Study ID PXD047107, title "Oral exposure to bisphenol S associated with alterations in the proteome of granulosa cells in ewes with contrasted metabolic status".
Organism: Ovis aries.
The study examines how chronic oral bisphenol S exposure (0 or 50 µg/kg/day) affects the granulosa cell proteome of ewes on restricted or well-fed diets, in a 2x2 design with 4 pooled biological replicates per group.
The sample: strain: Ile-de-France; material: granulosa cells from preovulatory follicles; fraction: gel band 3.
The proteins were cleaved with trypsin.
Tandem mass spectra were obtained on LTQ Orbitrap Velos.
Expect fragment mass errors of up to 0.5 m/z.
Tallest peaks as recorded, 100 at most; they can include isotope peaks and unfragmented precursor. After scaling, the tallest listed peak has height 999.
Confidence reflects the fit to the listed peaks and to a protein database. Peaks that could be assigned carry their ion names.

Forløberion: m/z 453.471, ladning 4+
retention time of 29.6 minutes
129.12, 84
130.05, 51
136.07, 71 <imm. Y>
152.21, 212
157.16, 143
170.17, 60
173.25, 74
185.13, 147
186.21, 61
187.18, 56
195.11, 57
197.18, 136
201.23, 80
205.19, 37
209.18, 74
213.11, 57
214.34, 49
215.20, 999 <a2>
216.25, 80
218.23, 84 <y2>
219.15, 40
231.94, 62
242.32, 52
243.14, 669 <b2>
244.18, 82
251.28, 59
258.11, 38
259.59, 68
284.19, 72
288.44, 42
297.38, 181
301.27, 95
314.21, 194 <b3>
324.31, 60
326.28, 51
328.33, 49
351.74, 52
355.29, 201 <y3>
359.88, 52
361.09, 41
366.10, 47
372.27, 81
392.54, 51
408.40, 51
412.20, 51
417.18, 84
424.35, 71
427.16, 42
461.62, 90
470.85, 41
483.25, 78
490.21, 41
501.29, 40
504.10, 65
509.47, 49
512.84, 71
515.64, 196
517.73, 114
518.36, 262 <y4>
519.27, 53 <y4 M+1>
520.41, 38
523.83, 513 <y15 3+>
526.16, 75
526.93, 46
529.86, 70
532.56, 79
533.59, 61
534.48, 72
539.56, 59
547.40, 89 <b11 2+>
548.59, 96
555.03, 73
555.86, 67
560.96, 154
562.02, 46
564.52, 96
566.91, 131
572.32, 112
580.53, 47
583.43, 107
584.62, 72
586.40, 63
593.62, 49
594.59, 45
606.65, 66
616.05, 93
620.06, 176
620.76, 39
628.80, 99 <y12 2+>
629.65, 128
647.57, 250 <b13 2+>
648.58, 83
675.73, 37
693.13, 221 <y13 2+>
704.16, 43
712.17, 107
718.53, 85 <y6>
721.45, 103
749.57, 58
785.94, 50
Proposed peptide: LEALKEGGGSLAEYHAK plus a calcium ion in place of two protons (+37.947 Da), site not determined, probability 90%